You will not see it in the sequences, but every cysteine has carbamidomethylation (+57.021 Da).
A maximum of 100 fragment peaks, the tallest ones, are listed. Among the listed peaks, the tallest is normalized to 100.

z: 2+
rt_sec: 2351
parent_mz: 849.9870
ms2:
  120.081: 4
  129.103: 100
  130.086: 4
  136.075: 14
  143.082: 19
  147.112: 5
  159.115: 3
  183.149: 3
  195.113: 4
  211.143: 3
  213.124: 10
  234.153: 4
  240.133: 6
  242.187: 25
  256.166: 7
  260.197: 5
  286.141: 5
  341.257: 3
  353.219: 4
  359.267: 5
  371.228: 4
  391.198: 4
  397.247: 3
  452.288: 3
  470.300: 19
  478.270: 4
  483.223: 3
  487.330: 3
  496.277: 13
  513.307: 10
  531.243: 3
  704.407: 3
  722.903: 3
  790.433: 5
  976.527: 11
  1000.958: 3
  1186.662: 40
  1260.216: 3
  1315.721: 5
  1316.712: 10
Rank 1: (carb)-VLKEPISVSSEQVLK (very high)
Modifications: carbamylation on the N-terminus; Mass error: +1.8 ppm; Matched intensity: 75%; Species: Homo sapiens; Residues whose order the peaks leave open: P5-I6, S7-V8, S9-E11
Peak assignments:
m/z 147.112: y1
m/z 260.197: y2
m/z 359.267: y3
m/z 487.330: y4
m/z 790.433: y7
m/z 976.527: y9
m/z 1186.662: y11
m/z 1315.721: y12
m/z 143.082: b1
m/z 256.166: b2
m/z 513.307: b4
m/z 129.103: y1-H2O
m/z 130.086: y1-NH3
m/z 242.187: y2-H2O
m/z 341.257: y3-H2O
m/z 470.300: y4-NH3
m/z 496.277: b4-NH3
m/z 353.219: internal-LKE-H2O
m/z 371.228: internal-LKE
m/z 397.247: internal-PISV

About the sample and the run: The analysed material came from Homo sapiens. Sample details: material: lung tissue; clinical group: adjacent non-tumor lung; method: label-free LC-MS/MS, Q Exactive, basic reversed-phase fractionation; fraction: bRPLC fraction 07. Fragmented using HCD.